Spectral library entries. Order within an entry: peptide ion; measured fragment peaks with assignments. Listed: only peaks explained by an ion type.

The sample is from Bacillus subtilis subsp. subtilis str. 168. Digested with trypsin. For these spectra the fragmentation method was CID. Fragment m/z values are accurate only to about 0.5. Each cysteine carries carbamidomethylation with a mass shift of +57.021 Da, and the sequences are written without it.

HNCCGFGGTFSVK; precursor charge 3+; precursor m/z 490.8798
315.23 / 22 [b5++ or y3-H2O]
348.26 / 13 [y7++]
388.69 / 73 [b6++]
417.10 / 31 [b7++]
421.88 / 14 [y8++]
485.03 / 9 [prec-H2O+++]
572.08 / 19 [b4]
629.22 / 96 [b5]
630.38 / 11 [b5 isotope]
638.35 / 22 [y6]
639.34 / 9 [y6 isotope]
695.43 / 100 [y7]
696.47 / 21 [y7 isotope]
776.35 / 18 [b6]
Match probability: 99%

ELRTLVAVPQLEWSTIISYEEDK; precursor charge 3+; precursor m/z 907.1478
675.73 / 12 [b12++]
683.26 / 29 [y5]
684.42 / 12 [y5 isotope]
768.61 / 22 [b13++]
770.37 / 67 [y6]
771.35 / 24 [y6 isotope]
783.59 / 13 [b7]
812.36 / 18 [b14++]
864.48 / 15 [b8-H2O or y22+++]
882.59 / 81 [b8]
883.54 / 100 [y7]
884.54 / 37 [y7 isotope]
919.31 / 15 [b16++ or y15++]
969.38 / 18 [y16++]
975.79 / 41 [b17++]
996.51 / 15 [y8]
1019.48 / 19 [b18++]
1097.66 / 14 [y9]
1101.00 / 12 [b19++]
1165.54 / 15 [b20++]
1184.71 / 15 [y10]
1229.92 / 12 [b21++]
1370.69 / 12 [y11]
Match probability: 99%

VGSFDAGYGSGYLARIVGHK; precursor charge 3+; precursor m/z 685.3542
341.03 / 8 [y3]
488.20 / 11 [b5-H2O]
506.26 / 8 [b5]
559.26 / 10 [b6-H2O]
620.54 / 8 [y12-H2O++]
633.44 / 10 [y18+++]
673.50 / 30 [b14++]
711.06 / 31 [y13++]
739.37 / 55 [y14++]
775.14 / 79 [y15++]
832.60 / 100 [y16++]
906.14 / 44 [y17++]
949.70 / 46 [y18++]
978.28 / 62 [y19++]
Match probability: 99%

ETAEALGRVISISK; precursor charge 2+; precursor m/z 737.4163
234.11 / 8 [y2]
434.21 / 17 [y4]
522.32 / 7 [y10++]
547.45 / 8 [y5]
622.60 / 13 [y12++]
728.48 / 100 [prec-H2O++]
859.59 / 21 [y8]
860.59 / 7 [y8 isotope]
927.53 / 14 [b9]
972.72 / 14 [y9]
1012.70 / 8 [a10]
1040.68 / 35 [b10]
1041.63 / 9 [b10 isotope]
1043.79 / 10 [y10]
1109.64 / 14 [b11-H2O]
1127.60 / 8 [b11]
1128.67 / 7 [b11 isotope]
1212.71 / 5 [a12]
1240.74 / 34 [b12]
1241.72 / 15 [b12 isotope]
1309.72 / 6 [b13-H2O]
1327.80 / 13 [b13]
1328.83 / 7 [b13 isotope]
Match probability: 99%

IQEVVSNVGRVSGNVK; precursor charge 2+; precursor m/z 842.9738
371.17 / 17 [b3]
417.26 / 10 [y4]
470.20 / 11 [b4]
504.36 / 26 [y5]
569.40 / 14 [b5]
603.48 / 19 [y6]
658.08 / 18 [y13++]
720.48 / 17 [b14++]
722.70 / 48 [y14++]
759.52 / 15 [y7]
816.55 / 58 [y8]
817.56 / 17 [y8 isotope]
834.32 / 50 [prec-H2O++]
915.58 / 12 [y9]
1029.67 / 26 [y10]
1030.65 / 11 [y10 isotope]
1082.63 / 26 [b10]
1083.70 / 18 [b10 isotope]
1099.70 / 15 [y11-NH3]
1100.80 / 9 [y11-NH3 isotope]
1116.70 / 100 [y11]
1117.82 / 54 [y11 isotope]
1181.86 / 22 [b11]
1182.74 / 14 [b11 isotope]
1215.80 / 46 [y12]
1216.76 / 26 [y12 isotope]
1268.78 / 26 [b12]
1269.83 / 19 [b12 isotope]
1325.78 / 14 [b13]
1439.87 / 17 [b14]
1443.95 / 21 [y14]
1444.92 / 17 [y14 isotope]
1538.99 / 25 [b15]
1539.92 / 16 [b15 isotope]
Match probability: 99%

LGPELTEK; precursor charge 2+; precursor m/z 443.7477
171.13 / 2 [b2]
358.70 / 100 [y6++]
377.23 / 2 [y3]
387.14 / 5 [y7++]
490.35 / 3 [y4]
716.39 / 19 [y6]
717.47 / 2 [y6 isotope]
773.40 / 14 [y7]
774.45 / 2 [y7 isotope]
Match probability: 99%